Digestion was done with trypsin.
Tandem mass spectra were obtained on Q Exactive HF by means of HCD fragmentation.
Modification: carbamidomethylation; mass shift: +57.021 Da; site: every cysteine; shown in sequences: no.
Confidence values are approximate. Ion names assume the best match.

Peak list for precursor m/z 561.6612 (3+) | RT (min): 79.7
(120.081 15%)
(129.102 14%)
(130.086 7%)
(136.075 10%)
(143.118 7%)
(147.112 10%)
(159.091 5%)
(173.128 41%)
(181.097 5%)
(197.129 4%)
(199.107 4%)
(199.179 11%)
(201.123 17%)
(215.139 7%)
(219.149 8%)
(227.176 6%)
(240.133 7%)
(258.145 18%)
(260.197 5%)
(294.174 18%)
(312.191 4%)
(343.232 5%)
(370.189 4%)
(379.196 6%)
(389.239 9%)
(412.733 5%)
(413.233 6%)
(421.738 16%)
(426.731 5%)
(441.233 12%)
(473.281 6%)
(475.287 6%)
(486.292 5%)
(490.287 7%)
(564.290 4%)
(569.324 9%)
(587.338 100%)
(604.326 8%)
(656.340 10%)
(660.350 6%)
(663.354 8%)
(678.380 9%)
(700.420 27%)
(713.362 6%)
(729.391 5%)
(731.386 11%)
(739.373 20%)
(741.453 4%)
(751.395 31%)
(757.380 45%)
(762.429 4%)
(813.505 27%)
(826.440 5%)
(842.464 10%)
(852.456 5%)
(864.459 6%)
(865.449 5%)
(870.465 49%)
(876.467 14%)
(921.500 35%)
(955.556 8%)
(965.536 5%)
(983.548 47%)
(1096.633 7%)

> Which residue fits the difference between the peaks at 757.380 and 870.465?
The difference is 113.085, which corresponds to leucine or isoleucine (L/I), residue mass 113.084.

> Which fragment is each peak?
147.11 → y1+
389.24 → y3+
490.29 → y4+
587.34 → y5+
294.17 → y5++
700.42 → y6+
813.51 → y7+
656.34 → b5+
757.38 → b6+
379.20 → b6++
870.47 → b7+
983.55 → b8+
1096.63 → b9+
129.10 → y1-H2O+
130.09 → y1-NH3+
258.15 → y2-H2O+
569.32 → y5-H2O+
739.37 → b6-H2O+
370.19 → b6-H2O++
852.46 → b7-H2O+
426.73 → b7-H2O++
965.54 → b8-H2O+
729.39 → a6+
955.56 → a8+
181.10 → internal-PT-H2O
197.13 → internal-TI-H2O
199.11 → internal-PT
199.18 → internal-IL-CO
215.14 → internal-TI
227.18 → internal-IL
312.19 → internal-IPT
441.23 → internal-PTLE

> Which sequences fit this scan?
IQREETILIPTLEK
Match confidence: 99%
Could also be: none

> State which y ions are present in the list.
y1, y3, y4, y5, y6 and y7.

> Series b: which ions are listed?
b5, b6, b7, b8 and b9.

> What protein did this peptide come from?
Hemerythrin domain-containing protein (KME65_17525, A0A944MBU6, Candidatus Thiodiazotropha), residues 125 to 138 (shared; other genes: 2).